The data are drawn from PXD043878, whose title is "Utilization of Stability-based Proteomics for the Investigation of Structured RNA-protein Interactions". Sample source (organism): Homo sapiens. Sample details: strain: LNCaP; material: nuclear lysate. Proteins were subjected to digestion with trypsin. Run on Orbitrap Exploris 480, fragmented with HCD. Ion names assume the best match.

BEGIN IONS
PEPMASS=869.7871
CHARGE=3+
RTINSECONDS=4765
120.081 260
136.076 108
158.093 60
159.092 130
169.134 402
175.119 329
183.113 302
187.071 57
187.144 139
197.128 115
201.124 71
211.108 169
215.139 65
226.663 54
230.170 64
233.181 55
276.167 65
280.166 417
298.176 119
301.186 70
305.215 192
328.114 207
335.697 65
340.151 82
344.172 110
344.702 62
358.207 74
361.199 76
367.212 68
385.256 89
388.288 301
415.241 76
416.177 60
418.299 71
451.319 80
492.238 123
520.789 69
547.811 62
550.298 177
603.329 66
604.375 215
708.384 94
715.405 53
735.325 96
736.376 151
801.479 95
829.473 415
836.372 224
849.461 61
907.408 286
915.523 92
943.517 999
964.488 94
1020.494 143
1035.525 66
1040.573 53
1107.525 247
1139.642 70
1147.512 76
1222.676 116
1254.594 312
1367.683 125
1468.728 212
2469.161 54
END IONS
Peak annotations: y1 175.12, y5 2+ 301.19, y7 715.41, y7 2+ 358.21, y9 943.52, y10 1040.57, y10 2+ 520.79, y1-NH3 158.09, intact tag 305.22
First choice: (tmtpro)-VM(ox)VMRRHCHPPDLGGLEALR, probability 55% or (tmtpro)-VMVM(ox)RRHCHPPDLGGLEALR, probability 30%
Neutral mass: 2606.339 Da